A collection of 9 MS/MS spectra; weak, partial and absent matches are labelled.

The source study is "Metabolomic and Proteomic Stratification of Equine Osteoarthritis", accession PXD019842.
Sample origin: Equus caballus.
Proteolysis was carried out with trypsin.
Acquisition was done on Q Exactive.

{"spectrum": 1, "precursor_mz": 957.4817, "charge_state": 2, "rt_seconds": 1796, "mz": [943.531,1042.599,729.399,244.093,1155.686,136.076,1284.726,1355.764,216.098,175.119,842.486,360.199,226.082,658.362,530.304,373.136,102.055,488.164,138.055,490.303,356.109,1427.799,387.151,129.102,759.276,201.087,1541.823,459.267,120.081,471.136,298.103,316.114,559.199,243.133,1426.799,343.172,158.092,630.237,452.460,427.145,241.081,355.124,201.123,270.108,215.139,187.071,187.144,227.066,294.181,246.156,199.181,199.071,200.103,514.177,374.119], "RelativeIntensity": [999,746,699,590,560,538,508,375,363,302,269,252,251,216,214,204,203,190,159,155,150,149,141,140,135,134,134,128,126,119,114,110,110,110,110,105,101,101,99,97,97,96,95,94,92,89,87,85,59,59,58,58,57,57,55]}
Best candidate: NEEDAAELVTLAQAVNAR - 99%
Theoretical neutral mass: 1912.9490 Da
Annotated peaks:
y1: 175.119
y2: 246.156
y3: 360.199
y4: 459.267
y5: 530.304
y6: 658.362
y7: 729.399
y8: 842.486
y9: 943.531
y10: 1042.599
y11: 1155.686
y12: 1284.726
y13: 1355.764
y14: 1426.799
y15: 1541.823
b2: 244.093
b3: 373.136
b4: 488.164
b5: 559.199
b6: 630.237
b7: 759.276
y1-NH3: 158.092
y3-NH3: 343.172
b2-H2O: 226.082
b2-NH3: 227.066
b3-H2O: 355.124
b3-NH3: 356.109
b4-NH3: 471.136
a2: 216.098
int(DA): 187.071
int(TL-CO): 187.144
int(AQ): 200.103
int(AE): 201.087
int(VT): 201.123
int(TL): 215.139
int(EL): 243.133
int(EDA-H2O): 298.103
int(EDA): 316.114
int(EED): 374.119
int(EDAA): 387.151
Imm-E: 102.055
y14 M+1: 1427.799

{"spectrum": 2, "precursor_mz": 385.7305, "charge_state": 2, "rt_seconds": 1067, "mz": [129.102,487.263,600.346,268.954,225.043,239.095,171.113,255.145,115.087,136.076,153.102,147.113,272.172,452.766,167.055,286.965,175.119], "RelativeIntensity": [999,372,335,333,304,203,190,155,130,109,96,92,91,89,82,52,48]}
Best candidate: GLLGTGPR - 95%
Theoretical neutral mass: 769.4446 Da
Annotated peaks:
y1: 175.119
y2: 272.172
y5: 487.263
y6: 600.346
b2: 171.113
y2-NH3: 255.145
b2-H2O: 153.102

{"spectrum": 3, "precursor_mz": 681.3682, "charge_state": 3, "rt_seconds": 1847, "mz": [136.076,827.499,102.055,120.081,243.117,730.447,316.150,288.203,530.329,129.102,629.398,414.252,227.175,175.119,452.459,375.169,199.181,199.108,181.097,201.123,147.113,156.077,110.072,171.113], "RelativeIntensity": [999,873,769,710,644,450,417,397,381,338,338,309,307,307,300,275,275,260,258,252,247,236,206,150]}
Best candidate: ILLM(+15.99)NLNEEEPTVLELR - 90%
Theoretical neutral mass: 2041.0765 Da
Annotated peaks:
y1: 175.119
y2: 288.203
y4: 530.329
y5: 629.398
y6: 730.447
y7: 827.499
y7++: 414.252
b2: 227.175
a2: 199.181
int(LM(+15.99)N): 375.169
Imm-E: 102.055

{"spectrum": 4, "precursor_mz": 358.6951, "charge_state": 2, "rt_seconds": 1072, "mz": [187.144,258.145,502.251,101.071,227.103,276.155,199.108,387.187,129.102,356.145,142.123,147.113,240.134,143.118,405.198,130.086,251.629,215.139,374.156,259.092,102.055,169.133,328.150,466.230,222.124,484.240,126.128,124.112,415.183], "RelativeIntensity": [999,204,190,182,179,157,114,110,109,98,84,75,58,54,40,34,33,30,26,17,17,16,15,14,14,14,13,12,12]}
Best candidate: TLPSEAV - 90%
Theoretical neutral mass: 715.3752 Da
Annotated peaks:
y4: 405.198
y5: 502.251
b2: 215.139
y4-H2O: 387.187
y5-H2O: 484.240
a2: 187.144
Imm-E: 102.055

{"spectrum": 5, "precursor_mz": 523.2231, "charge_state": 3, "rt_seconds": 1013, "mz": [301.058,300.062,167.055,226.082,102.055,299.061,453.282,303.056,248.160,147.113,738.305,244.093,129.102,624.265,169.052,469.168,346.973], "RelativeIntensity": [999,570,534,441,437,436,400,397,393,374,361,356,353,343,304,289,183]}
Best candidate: ENNEELTNSC(+57.02)ETK - 90%
Theoretical neutral mass: 1566.6468 Da
Annotated peaks:
y1: 147.113
y2: 248.160
y5: 624.265
y6: 738.305
b2: 244.093
y1-H2O: 129.102
b2-H2O: 226.082
b4-H2O: 469.168
a1: 102.055

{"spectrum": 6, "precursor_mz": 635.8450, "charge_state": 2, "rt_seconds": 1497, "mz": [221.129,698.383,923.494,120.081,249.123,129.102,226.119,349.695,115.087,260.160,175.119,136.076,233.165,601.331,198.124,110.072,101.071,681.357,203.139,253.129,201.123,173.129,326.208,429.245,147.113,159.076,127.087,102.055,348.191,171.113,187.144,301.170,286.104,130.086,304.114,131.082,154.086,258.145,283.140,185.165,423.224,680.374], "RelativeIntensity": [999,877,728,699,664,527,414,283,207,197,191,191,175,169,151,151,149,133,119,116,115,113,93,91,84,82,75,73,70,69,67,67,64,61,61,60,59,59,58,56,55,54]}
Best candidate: TFVPQPPSLER - 99%
Theoretical neutral mass: 1269.6717 Da
Annotated peaks:
y1: 175.119
y5: 601.331
y5++: 301.170
y6: 698.383
y6++: 349.695
y8: 923.494
b2: 249.123
b3: 348.191
y6-H2O: 680.374
y6-NH3: 681.357
a2: 221.129
int(SL-CO): 173.129
int(PQ-CO): 198.124
int(SL): 201.123
int(PQ): 226.119
Imm-Q: 101.071
Imm-E: 102.055
Imm-F: 120.081

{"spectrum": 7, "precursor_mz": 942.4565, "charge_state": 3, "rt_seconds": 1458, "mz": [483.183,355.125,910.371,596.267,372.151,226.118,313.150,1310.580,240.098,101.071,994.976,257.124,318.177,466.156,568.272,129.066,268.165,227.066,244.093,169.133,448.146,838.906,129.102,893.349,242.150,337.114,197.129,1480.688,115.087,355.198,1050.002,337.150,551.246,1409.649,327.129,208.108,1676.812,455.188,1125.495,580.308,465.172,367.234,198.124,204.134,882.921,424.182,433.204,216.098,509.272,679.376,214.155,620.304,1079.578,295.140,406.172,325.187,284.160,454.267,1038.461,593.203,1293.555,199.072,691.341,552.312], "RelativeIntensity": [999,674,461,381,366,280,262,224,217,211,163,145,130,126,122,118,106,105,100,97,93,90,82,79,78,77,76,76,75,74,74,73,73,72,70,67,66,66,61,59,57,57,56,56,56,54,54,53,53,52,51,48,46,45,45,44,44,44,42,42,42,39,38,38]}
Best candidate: (-17.03)-QDQQIIQPQSPVAVGQSKPGC(+57.02)YDNGK - 99%
Theoretical neutral mass: 2824.3450 Da
Annotated peaks:
y2: 204.134
y3: 318.177
y4: 433.204
y8: 910.371
y9: 1038.461
y10: 1125.495
y12: 1310.580
y13: 1409.649
y14: 1480.688
y16: 1676.812
y16++: 838.906
y19++: 994.976
b2: 227.066
b3: 355.125
b4: 483.183
b5: 596.267
y1-H2O: 129.102
y8-NH3: 893.349
y12-NH3: 1293.555
y20-H2O++: 1050.002
b3-H2O: 337.114
b4-H2O: 465.172
b4-NH3: 466.156
b6-H2O: 691.341
a2: 199.072
a3: 327.129
a4: 455.188
a5: 568.272
int(PV-CO): 169.133
int(PV): 197.129
int(QP-CO): 198.124
int(QI-CO): 214.155
int(QS): 216.098
int(QP): 226.118
int(QI): 242.150
int(DQ): 244.093
int(QQ): 257.124
int(PVA): 268.165
int(SPV): 284.160
int(PQS-H2O): 295.140
int(PQS): 313.150
int(SPVA): 355.198
int(PVAV): 367.234
int(DQQ): 372.151
int(PQSPV): 509.272
int(PVAVGQ): 552.312
int(PQSPVA): 580.308
int(PGC(+57.02)YD): 593.203
Imm-Q: 101.071

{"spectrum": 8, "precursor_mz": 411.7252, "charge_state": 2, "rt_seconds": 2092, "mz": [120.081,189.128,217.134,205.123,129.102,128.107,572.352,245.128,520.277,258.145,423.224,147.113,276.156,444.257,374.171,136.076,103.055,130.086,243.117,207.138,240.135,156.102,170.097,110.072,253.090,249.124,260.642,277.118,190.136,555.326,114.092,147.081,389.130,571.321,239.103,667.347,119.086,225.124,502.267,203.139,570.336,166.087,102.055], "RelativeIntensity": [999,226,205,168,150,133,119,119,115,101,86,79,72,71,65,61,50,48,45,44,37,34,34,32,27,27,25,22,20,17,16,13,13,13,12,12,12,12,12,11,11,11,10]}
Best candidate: no reliable match

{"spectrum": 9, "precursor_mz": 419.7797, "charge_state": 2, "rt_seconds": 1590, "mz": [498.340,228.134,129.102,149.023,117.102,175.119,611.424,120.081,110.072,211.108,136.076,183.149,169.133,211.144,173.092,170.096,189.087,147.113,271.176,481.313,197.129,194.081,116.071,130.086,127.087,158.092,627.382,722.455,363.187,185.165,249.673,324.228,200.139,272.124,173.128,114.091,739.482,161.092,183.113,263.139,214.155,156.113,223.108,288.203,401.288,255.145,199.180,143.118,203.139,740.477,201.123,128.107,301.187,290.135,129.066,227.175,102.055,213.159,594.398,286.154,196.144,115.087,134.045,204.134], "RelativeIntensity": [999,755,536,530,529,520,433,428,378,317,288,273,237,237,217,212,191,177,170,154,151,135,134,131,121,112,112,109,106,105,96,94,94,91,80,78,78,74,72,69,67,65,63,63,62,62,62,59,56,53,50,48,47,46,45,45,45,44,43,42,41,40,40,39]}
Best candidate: not identified